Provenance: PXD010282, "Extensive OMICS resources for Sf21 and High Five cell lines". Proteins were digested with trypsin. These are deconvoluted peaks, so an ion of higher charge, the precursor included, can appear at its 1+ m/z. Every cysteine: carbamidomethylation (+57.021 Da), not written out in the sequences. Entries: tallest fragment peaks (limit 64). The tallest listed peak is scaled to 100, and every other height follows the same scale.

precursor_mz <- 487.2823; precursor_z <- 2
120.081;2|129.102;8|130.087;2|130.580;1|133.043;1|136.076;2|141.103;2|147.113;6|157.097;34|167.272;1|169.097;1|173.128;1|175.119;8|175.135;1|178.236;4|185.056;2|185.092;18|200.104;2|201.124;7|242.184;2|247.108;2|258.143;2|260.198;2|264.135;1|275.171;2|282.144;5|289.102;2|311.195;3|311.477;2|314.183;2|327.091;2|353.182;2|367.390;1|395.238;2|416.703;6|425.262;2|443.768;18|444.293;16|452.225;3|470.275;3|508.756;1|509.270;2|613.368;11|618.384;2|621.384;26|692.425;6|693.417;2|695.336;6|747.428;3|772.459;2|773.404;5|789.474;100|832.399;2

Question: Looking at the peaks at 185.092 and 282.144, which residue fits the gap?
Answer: Taking the difference yields 97.052, in agreement with proline (P), residue mass 97.053.

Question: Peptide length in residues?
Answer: The peptide has 9 residues.

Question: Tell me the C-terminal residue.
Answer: Arginine, symbol R.

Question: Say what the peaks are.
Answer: y1 +R at 175.119, y3 +LH at 425.262, y5 +PV at 621.384, y5 2+ at 311.195, y6 +A at 692.425, y7 +P at 789.474, y7 2+ at 395.238, y8 2+ +P at 443.768, b2 +SP at 185.092, b3 +P at 282.144, b4 +A at 353.182, b3-H2O at 264.135, a2 at 157.097, PA-CO internal at 141.103, PA internal at 169.097

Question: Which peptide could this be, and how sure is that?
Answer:
1. SPPAPVLHR (almost certain, 99%)

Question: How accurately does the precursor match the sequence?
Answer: m/z calculated: 487.2825. Resulting error: -0.5 ppm.

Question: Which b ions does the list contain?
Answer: b2, b3 and b4.